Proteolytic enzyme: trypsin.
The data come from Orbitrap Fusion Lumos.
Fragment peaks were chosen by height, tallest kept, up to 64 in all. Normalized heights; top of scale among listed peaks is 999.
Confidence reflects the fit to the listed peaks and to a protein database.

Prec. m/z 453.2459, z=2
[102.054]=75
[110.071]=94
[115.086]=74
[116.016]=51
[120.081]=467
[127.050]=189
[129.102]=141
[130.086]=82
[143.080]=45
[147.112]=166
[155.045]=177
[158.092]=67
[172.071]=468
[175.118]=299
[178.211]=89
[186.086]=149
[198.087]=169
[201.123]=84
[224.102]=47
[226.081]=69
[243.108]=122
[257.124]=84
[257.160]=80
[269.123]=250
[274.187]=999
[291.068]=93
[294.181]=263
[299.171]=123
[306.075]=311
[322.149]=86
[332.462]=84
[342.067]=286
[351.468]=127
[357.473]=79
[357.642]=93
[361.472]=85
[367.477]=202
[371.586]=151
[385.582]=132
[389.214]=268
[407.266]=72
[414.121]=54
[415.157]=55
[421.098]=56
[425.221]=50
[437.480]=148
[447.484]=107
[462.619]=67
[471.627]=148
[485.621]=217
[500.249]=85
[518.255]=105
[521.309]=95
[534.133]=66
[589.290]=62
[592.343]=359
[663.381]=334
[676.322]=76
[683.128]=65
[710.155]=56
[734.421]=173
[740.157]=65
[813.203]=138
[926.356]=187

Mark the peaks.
{"147.112": "y1 +K", "294.181": "y2 +F", "407.266": "y3 +I", "521.309": "y4 +N", "592.343": "y5 +A", "663.381": "y6 +A", "734.421": "y7 +A", "172.071": "b2 +GN", "243.108": "b3 +A", "129.102": "y1-H2O", "130.086": "y1-NH3", "155.045": "b2-NH3", "226.081": "b3-NH3", "257.124": "int. NAA", "299.171": "int. ANI", "120.081": "F immonium"}

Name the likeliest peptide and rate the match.
#1 GNAAANIFK (0.99)

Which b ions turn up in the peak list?
b2 and b3.

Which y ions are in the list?
y1, y2, y3, y4, y5, y6 and y7.